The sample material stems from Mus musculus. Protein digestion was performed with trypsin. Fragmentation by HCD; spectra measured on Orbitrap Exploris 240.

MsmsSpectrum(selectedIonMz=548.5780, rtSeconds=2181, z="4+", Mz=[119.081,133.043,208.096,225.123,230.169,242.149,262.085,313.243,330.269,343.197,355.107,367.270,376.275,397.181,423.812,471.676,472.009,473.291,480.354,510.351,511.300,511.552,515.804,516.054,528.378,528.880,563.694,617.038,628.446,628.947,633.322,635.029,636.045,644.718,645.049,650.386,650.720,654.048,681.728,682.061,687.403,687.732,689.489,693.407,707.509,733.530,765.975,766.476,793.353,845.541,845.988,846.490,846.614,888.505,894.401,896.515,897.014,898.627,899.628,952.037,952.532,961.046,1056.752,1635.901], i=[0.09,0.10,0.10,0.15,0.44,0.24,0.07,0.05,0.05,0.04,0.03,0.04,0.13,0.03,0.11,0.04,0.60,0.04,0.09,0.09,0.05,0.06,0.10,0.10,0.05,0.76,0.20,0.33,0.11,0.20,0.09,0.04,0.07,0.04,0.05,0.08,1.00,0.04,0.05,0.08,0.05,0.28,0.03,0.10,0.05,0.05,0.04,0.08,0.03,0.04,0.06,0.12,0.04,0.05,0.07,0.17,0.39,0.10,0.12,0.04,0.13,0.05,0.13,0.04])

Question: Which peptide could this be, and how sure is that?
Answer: LQTC[Carbamidomethyl]C[Carbamidomethyl]DK[TMT6plex]PLLK[TMT6plex]K[TMT6plex] 99%

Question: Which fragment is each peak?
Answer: 650.720 [y10+++], 528.880 [y5++], 472.009 [y6+++], 230.169 [intact tag], 617.038 [y9+++], 242.149 [b2], 563.694 [y8+++], 225.123 [b2-NH3], 376.275 [y1], 1056.752 [y5], 423.812 [y3++], 693.407 [y11+++], 133.043 [imm C(cam)], 480.354 [y4++], 510.351 [y7+++], 633.322 [internal C[Carbamidomethyl]DK[TMT6plex]], 262.085 [internal TC[Carbamidomethyl]], 733.530 [y2], 707.509 [y6++], 473.291 [internal DK[TMT6plex]], 846.614 [y3], 367.270 [y2++], 343.197 [b3], 793.353 [internal C[Carbamidomethyl]C[Carbamidomethyl]DK[TMT6plex]]

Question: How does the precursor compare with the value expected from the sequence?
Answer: That is an error of -0.4 ppm, since the calculated m/z is 548.5782.

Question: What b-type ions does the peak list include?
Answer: b2 and b3.